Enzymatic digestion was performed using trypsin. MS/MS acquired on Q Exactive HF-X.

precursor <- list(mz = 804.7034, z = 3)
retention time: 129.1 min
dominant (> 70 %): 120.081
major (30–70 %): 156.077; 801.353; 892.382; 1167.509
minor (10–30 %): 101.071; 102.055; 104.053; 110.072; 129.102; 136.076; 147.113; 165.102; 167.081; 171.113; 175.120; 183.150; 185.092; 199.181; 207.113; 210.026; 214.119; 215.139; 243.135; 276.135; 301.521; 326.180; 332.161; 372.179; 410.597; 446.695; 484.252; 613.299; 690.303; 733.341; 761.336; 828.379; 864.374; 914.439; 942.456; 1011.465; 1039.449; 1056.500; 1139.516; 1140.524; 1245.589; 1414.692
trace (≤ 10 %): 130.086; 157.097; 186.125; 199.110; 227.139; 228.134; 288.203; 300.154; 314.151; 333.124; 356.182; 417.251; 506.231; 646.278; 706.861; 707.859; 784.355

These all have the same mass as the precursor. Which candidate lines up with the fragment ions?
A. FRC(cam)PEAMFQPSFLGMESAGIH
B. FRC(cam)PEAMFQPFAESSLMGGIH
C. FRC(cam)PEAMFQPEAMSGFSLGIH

A = FRC(cam)PEAMFQPSFLGMESAGIH. A count of matched b and y ions gives 14 for A, 9 for B and 9 for C.

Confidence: confident
Ion assignments:
120.081	imm F
892.382	b7+
801.353	y8+
156.077	y1+
1167.509	b9+
1245.589	y12+
761.336	b6+
1039.449	b8+
484.252	y5+
276.135	int(FQ)
110.072	imm H
185.092	int(PS)
104.053	imm M
914.439	y9+
326.180	y3+
332.161	int(PSF)
1139.516	a9+
613.299	y6+
101.071	imm Q
690.303	b5+
102.055	imm E
167.081	int(PS-H2O)
446.695	b7++
733.341	a6+
171.113	int(LG)
314.151	int(PSF-H2O)
157.097	int(PS-CO)
199.110	y4++